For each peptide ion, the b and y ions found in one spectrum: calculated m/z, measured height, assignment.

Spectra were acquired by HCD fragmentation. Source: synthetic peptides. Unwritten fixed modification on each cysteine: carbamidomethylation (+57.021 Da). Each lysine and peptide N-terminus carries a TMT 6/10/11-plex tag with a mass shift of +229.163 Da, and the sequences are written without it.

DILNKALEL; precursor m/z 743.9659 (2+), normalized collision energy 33
345.197	230	b1
458.281	130	b2
521.837	190	b5 2+
557.355	420	b6 2+
571.365	100	b3
613.897	669	b7 2+
678.419	999	b8 2+
685.408	60	b4
802.524	50	y5
916.567	80	y6
1029.651	80	y7
1142.735	80	y8

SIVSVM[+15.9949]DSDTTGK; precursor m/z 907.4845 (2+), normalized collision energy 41
317.202	999	b1
376.276	200	y1
430.286	879	b2
433.297	420	y2
529.355	599	b3
534.345	260	y3
616.387	559	b4
635.393	380	y4
715.455	110	b5
750.419	100	y5
837.452	230	y6
952.478	90	y7

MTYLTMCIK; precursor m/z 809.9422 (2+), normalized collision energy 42
361.211	929	b1
376.276	959	y1
462.258	999	b2
489.360	350	y2
579.317	40	y7 2+
625.322	949	b3
649.390	390	y3
738.406	599	b4
780.431	340	y4
839.453	410	b5
881.479	330	y5
970.494	130	b6
994.563	140	y6
1130.525	100	b7
1157.626	40	y7
1258.674	40	y8

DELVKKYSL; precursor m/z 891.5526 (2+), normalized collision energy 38
345.197	779	b1
474.240	539	b2
587.324	420	b3
654.936	230	y7 2+
686.392	320	b4
700.958	549	b6 2+
719.458	999	y8 2+
739.455	280	y4
782.489	420	b7 2+
826.005	360	b8 2+
1043.650	300	b5
1096.713	260	y5
1195.781	190	y6
1308.865	190	y7
1437.908	260	y8

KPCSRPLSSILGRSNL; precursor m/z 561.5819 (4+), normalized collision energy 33
132.102	83	y1
294.218	999	b1 2+
363.220	166	b5 3+
491.287	166	b9 3+
528.981	250	b10 3+
544.326	83	b5 2+
546.299	333	y5
566.676	166	b11 3+
585.683	166	b12 3+
659.383	416	y6
700.404	83	y13 2+
736.426	83	b9 2+
792.968	83	b10 2+
828.946	500	y15 2+